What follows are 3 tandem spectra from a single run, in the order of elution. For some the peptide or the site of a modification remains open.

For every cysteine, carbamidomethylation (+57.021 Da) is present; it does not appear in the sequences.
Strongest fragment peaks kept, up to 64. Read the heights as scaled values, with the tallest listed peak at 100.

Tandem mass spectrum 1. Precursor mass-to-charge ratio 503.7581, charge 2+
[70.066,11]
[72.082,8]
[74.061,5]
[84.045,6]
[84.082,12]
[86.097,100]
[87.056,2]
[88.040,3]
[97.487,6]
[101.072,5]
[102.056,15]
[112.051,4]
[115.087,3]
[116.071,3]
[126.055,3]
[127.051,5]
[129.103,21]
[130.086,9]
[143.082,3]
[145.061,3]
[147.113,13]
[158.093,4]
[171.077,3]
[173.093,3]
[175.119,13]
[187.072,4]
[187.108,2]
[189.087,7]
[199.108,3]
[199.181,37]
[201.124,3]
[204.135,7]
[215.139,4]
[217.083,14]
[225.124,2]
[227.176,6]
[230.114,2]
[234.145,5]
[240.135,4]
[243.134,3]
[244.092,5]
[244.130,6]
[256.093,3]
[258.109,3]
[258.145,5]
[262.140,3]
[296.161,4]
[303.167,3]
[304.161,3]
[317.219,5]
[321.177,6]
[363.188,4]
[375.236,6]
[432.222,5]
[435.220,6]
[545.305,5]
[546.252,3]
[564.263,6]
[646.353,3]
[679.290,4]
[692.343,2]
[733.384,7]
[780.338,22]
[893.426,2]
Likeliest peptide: IITDENSSK
P(correct): 99%
Matched peaks:
m/z 86.097: L/I immonium
m/z 199.181: a2
m/z 780.338: y7
m/z 129.103: y1-H2O
m/z 102.056: E immonium
m/z 217.083: TD internal
m/z 147.113: y1
m/z 84.082: K-NH3 immonium
m/z 130.086: y1-NH3
m/z 189.087: TD-CO internal
m/z 321.177: y3
m/z 564.263: y5
m/z 84.045: E-H2O immonium
m/z 435.220: y4
m/z 227.176: b2
m/z 234.145: y2
m/z 74.061: T immonium
m/z 244.092: EN internal
m/z 679.290: y6
m/z 215.139: IT internal
m/z 303.167: y3-H2O
m/z 88.040: D immonium
m/z 546.252: y5-H2O
m/z 87.056: N immonium
m/z 893.426: y8

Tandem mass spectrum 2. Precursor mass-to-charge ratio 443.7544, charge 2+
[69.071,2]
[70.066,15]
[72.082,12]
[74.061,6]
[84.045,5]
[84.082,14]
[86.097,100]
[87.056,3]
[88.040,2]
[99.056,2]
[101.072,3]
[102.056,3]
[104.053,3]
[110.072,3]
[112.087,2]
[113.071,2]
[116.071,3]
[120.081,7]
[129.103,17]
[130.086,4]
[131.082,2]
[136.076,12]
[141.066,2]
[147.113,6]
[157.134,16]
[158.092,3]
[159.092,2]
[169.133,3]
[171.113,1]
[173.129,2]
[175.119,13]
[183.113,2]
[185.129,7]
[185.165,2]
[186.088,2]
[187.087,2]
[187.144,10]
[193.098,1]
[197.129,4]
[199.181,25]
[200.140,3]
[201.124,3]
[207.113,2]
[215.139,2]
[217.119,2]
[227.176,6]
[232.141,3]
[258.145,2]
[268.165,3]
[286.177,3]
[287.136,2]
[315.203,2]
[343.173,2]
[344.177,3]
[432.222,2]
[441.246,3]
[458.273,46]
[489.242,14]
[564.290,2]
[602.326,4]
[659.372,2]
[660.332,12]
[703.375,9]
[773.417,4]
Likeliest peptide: ILSDPVSR
P(correct): 50%
Lower-ranked matches: none of these (prob. 50%)
Matched peaks:
m/z 86.097: L/I immonium
m/z 458.273: y4
m/z 199.181: a2
m/z 70.066: P immonium
m/z 175.119: y1
m/z 660.332: y6
m/z 72.082: V immonium
m/z 227.176: b2
m/z 773.417: y7
m/z 197.129: PV internal
m/z 158.092: y1-NH3
m/z 169.133: PV-CO internal
m/z 201.124: LS internal
m/z 441.246: y4-NH3
m/z 88.040: D immonium
m/z 112.087: R-NH3 immonium
m/z 173.129: LS-CO internal
m/z 183.113: LS-H2O internal

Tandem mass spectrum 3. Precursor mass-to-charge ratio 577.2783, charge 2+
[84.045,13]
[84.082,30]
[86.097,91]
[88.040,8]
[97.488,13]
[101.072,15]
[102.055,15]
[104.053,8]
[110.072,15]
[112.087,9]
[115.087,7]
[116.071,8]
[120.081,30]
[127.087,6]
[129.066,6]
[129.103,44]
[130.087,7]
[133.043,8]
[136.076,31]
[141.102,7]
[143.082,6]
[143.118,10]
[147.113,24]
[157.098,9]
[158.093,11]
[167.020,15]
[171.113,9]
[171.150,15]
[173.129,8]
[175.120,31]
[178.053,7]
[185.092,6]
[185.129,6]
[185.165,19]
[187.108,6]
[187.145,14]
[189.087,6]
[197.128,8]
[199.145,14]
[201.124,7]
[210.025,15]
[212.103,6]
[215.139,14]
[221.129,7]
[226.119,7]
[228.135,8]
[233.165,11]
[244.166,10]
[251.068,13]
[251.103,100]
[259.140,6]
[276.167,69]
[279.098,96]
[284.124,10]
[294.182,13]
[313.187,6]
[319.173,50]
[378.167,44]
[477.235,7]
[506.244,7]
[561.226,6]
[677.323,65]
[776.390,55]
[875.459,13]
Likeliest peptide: DYVVVGSDSGR
P(correct): 70%
Lower-ranked matches: none of these (prob. 30%)
Matched peaks:
m/z 251.103: a2
m/z 279.098: b2
m/z 677.323: y7
m/z 776.390: y8
m/z 319.173: y3
m/z 129.103: VG-CO internal
m/z 378.167: b3
m/z 136.076: Y immonium
m/z 175.120: y1
m/z 171.150: VV-CO internal
m/z 199.145: VV internal
m/z 875.459: y9
m/z 158.093: y1-NH3
m/z 112.087: R-NH3 immonium
m/z 157.098: VG internal
m/z 88.040: a1
m/z 477.235: b4
m/z 561.226: y6-NH3

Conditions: The digesting enzyme was trypsin. Measured on Q Exactive (HCD).